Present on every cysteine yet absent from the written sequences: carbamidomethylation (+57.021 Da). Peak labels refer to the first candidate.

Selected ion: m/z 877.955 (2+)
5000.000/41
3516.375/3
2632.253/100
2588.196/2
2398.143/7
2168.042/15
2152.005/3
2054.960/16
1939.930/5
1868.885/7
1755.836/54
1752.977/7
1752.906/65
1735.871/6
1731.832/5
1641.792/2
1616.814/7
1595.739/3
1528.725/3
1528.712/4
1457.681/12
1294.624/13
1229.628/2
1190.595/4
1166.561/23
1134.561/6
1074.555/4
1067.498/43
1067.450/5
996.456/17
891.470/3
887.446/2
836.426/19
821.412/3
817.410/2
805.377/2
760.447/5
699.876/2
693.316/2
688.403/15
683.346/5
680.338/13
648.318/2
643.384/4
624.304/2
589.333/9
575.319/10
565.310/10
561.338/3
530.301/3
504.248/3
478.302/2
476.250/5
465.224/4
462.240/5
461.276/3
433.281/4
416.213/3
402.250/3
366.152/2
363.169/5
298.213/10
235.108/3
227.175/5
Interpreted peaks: 1067.498 y9; 1166.561 y10; 836.426 y7; 996.456 y8; 688.403 b6; 680.338 y5; 1294.624 y11; 1457.681 y12; 565.310 y4; 298.213 b3; 589.333 b5; 363.169 internal-AYQ; 227.175 b2; 476.250 internal-IAYQ; 433.281 a4; 1190.595 b11; 1528.725 y13; 402.250 y3; 461.276 b4; 561.338 a5; 821.412 y14++; 1641.792 y14
Candidate peptides: {"LIAYQVACGVDYLNR": 0.99}
Modified residues: only the fixed ones; Molecular formula: C78H123N21O23S; Bond coverage: 11 of 14; Neutral mass: 1753.895 Da

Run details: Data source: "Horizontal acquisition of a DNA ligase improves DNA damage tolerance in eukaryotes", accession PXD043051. Origin (species): Adineta vaga. The sample: material: whole animal soluble protein extract. Proteolysis was carried out with trypsin. Analysis was carried out on timsTOF Pro.